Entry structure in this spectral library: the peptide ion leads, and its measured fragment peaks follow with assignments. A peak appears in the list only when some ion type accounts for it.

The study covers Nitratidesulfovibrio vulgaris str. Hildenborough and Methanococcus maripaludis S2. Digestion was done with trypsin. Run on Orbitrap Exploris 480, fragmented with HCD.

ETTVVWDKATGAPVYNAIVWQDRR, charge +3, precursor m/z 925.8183
166.114 ... 14 [y2^2]
175.120 ... 8 [y1]
314.136 ... 27 [b3-18]
331.221 ... 29 [y2]
332.147 ... 20 [b3]
403.220 ... 9 [a4]
413.205 ... 41 [b4-18]
431.216 ... 28 [b4]
502.292 ... 5 [a5]
512.274 ... 14 [b5-18]
530.285 ... 16 [b5]
758.911 ... 12 [y12^2]
794.429 ... 5 [y13^2]
815.443 ... 6 [y21^3]
822.937 ... 21 [y14^2]
873.464 ... 32 [y15^2]
908.982 ... 52 [y16^2]
919.817 ... 29 [p-18^3]
973.028 ... 55 [y17^2]
1022.031 ... 6 [y18-17^2]
1030.543 ... 64 [y18^2]
1114.577 ... 5 [y19-18^2]
1123.588 ... 100 [y19^2]
1173.123 ... 44 [y20^2]
1222.644 ... 6 [y21^2]
1223.154 ... 11 [y21^2 isotope]
Reliability: secure, 99%

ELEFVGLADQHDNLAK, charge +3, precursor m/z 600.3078
102.055 ... 39 [a1]
120.081 ... 74 [F immonium]
129.103 ... 32 [y1-18]
130.087 ... 11 [y1-17]
143.118 ... 21 [GL-28 internal]
147.113 ... 26 [y1]
171.113 ... 19 [GL internal]
215.140 ... 83 [a2]
218.151 ... 19 [y2]
225.125 ... 31 [b2-18]
243.135 ... 23 [b2]
249.125 ... 17 [EF-28 internal]
277.120 ... 21 [EF internal]
354.167 ... 42 [b3-18]
372.179 ... 11 [b3]
445.281 ... 11 [y4]
501.234 ... 13 [b4-18]
506.248 ... 38 [y9^2]
560.307 ... 13 [y5]
562.792 ... 16 [y10^2]
591.302 ... 100 [y11^2]
640.836 ... 40 [y12^2]
697.364 ... 23 [y6]
714.374 ... 16 [y13^2]
825.421 ... 15 [y7]
940.453 ... 30 [y8]
1011.490 ... 40 [y9]
1181.595 ... 29 [y11]
Reliability: secure, 99%

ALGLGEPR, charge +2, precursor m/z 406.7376
143.118 ... 5 [LG-28 internal]
157.134 ... 50 [a2]
171.113 ... 3 [LG internal]
175.119 ... 3 [y1]
185.129 ... 15 [b2]
242.151 ... 10 [b3]
255.146 ... 7 [y2-17]
272.173 ... 26 [y2]
286.165 ... 1 [y5^2]
401.217 ... 1 [y3]
458.237 ... 29 [y4]
571.322 ... 9 [y5]
611.316 ... 2 [y6-17]
628.343 ... 100 [y6]
741.428 ... 2 [y7]
Reliability: secure, 99%